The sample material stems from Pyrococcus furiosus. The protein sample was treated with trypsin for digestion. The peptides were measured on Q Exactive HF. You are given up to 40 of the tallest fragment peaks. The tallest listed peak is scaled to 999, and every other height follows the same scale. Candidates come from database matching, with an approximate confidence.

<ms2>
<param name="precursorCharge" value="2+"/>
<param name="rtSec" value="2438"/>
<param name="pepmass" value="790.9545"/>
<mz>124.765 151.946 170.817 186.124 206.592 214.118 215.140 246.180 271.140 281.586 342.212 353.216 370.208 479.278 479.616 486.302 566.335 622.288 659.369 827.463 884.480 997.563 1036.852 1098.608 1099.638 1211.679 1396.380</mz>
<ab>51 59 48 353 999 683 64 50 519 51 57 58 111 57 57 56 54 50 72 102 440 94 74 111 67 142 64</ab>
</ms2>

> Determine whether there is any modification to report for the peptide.
No, none.

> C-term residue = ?
Residue: lysine (K).

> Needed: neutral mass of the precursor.
Multiplying (m/z − 1.00728) by 2 gives a neutral mass of 1579.894 Da.

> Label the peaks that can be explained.
246.180 is y2 +VK, 659.369 is y6, 827.463 is y8 +PA, 884.480 is y9 +G, 997.563 is y10 +I, 1098.608 is y11 +T, 1211.679 is y12 +L, 214.118 is b2 +NV, 271.140 is b3 +G, 370.208 is b4 +V, 566.335 is b6-H2O, 186.124 is a2, 342.212 is a4, 215.140 is LT internal

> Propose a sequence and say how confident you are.
NVGVLTIGPAGENLVK (prob. 99%)

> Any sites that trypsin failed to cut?
Missed sites: 0.

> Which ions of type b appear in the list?
b2, b3 and b4.